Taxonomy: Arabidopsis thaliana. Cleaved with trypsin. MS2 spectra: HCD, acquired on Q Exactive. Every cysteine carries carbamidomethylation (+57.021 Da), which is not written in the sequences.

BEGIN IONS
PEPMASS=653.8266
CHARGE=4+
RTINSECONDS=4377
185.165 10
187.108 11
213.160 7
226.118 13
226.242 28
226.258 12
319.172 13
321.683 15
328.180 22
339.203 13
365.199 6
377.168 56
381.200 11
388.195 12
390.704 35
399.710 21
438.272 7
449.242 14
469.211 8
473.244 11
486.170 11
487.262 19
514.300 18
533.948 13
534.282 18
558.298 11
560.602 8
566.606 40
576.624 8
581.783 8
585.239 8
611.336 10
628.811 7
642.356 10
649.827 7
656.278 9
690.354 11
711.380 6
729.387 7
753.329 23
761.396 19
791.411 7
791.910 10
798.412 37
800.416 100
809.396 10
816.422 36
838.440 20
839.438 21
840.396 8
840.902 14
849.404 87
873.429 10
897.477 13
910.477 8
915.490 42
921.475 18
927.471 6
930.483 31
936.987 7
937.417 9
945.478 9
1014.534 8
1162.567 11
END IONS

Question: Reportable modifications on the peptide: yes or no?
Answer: Yes. Modification entry: phosphorylation on S22.

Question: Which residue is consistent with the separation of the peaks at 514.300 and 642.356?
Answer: The match is glutamine (Q): gap 128.056, residue mass 128.059.

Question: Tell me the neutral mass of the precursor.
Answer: With 1.00728 as the proton mass, (m/z − 1.00728) × 4 = 2611.277 Da.

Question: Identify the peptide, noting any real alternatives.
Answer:
- KANSLQSSVPQLVHDAPSPAVS[Phospho]GSR: 0.95

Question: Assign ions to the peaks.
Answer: 800.416 (y16-H3PO4++); 849.404 (y16++); 377.168 (y7++); 915.490 (b9); 566.606 (y16+++); 798.412 (b8-H2O); 816.422 (b8); 930.483 (b18++); 753.329 (y7); 328.180 (y7-H3PO4++); 399.710 (b8-H2O++); 839.438 (y9-H3PO4); 838.440 (b16++); 487.262 (y5-H3PO4); 514.300 (b5); 921.475 (b18-H2O++); 321.683 (b6++); 840.902 (y16-H2O++ M+1); 449.242 (b9-H2O++); 339.203 (int. PQL); 897.477 (b9-H2O); 226.118 (int. PQ); 319.172 (y3); 388.195 (y4-H3PO4); 486.170 (y4); 187.108 (int. SV); 1162.567 (y12-H3PO4); 558.298 (y6-H3PO4); 690.354 (int. PQLVHD); 185.165 (int. LV-CO); 642.356 (b6); 937.417 (y9); 656.278 (y6); 840.396 (y16-H2O++); 1014.534 (b20++); 469.211 (y9++); 910.477 (y10-H3PO4); 581.783 (y12-H3PO4++); 585.239 (y5); 438.272 (int. VPQL); 213.160 (int. LV); 729.387 (b7); 936.987 (y19-H3PO4++); 365.199 (b7++); 711.380 (b7-H2O)

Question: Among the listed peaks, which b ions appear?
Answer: b5, b6, b7, b8, b9, b16, b18 and b20.

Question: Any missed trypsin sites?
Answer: 1, namely after K1.